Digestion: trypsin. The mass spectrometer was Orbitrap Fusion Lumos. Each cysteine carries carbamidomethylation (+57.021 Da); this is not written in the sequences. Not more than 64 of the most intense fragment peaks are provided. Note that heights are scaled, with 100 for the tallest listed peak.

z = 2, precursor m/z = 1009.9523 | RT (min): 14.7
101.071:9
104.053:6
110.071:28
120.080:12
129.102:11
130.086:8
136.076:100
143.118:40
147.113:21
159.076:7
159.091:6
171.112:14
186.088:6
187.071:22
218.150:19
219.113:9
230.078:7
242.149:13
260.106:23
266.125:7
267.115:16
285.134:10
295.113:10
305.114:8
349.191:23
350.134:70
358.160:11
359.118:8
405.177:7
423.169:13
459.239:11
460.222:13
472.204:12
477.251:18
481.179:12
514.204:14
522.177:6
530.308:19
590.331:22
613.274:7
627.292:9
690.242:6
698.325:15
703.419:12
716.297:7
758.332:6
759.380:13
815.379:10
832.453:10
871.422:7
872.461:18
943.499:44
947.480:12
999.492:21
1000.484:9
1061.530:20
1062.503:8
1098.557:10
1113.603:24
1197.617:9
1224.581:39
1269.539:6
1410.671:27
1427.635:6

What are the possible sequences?
GEYMQWYNDELLQMAK
Match confidence: confident

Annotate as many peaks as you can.
  101.07 immonium Q
  104.05 immonium M
  129.10 y1-H2O
  130.09 y1-NH3
  136.08 immonium Y
  147.11 y1
  159.08 a2
  159.09 immonium W
  187.07 b2
  218.15 y2
  230.08 internal-ND
  242.15 internal-LQ
  260.11 internal-MQ
  267.12 internal-YM-CO
  295.11 internal-YM
  349.19 y3
  350.13 b3
  358.16 internal-DEL
  359.12 internal-NDE
  423.17 internal-YMQ
  459.24 y4-H2O
  460.22 y4-NH3
  472.20 internal-NDEL
  477.25 y4
  481.18 b4
  590.33 y5
  703.42 y6
  832.45 y7
  947.48 y8
  1061.53 y9
  1224.58 y10
  1410.67 y11

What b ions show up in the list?
b2, b3 and b4.

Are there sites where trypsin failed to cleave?
No site was missed.

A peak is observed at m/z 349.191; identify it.
You are looking at y3 at m/z 349.191, which corresponds to the last 3 residues (MAK), charge 1+.

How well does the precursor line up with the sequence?
Expected m/z 1009.9530; deviation -0.7 ppm.